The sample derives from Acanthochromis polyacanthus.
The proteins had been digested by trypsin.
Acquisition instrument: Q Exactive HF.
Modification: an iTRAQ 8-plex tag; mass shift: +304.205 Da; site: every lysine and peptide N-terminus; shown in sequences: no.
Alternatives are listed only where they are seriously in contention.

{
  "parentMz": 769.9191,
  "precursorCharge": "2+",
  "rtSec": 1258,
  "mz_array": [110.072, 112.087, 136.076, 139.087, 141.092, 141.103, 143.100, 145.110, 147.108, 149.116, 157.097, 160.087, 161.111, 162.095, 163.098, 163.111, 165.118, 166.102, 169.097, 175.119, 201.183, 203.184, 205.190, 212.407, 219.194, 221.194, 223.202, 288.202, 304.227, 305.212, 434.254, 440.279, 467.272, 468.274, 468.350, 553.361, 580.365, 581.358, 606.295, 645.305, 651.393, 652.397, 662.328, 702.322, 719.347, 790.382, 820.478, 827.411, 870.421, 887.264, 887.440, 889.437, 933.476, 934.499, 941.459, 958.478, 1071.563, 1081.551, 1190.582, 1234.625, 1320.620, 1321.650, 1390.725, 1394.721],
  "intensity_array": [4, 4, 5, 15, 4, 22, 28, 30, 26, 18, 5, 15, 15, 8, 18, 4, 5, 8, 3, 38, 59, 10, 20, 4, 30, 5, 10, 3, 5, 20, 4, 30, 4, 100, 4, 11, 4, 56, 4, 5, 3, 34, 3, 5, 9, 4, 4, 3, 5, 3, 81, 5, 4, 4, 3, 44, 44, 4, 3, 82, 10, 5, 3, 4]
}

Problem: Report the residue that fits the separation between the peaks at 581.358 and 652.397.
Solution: It works out to 71.039, which fits alanine (A) (residue mass 71.037).

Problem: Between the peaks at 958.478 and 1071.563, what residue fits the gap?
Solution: The difference is 113.085, which corresponds to leucine or isoleucine (L/I), residue mass 113.084.

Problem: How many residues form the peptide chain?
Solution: A total of 12 residues.

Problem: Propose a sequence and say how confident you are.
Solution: YLAPAGPTGTMR, confident, 99%

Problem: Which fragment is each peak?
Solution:
| m/z | ion |
|---|---|
| 175.119 | y1 |
| 662.328 | y6 |
| 719.347 | y7 |
| 790.382 | y8 |
| 887.440 | y9 |
| 958.478 | y10 |
| 1071.563 | y11 |
| 468.274 | b1 |
| 581.358 | b2 |
| 652.397 | b3 |
| 820.478 | b5 |
| 645.305 | y6-NH3 |
| 702.322 | y7-NH3 |
| 870.421 | y9-NH3 |
| 941.459 | y10-NH3 |
| 440.279 | a1 |
| 553.361 | a2 |
| 141.103 | int AP-CO |
| 169.097 | int AP |
| 112.087 | imm R-NH3 |
| 136.076 | imm Y |
| 305.212 | whole tag |

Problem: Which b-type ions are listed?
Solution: b1, b2, b3 and b5.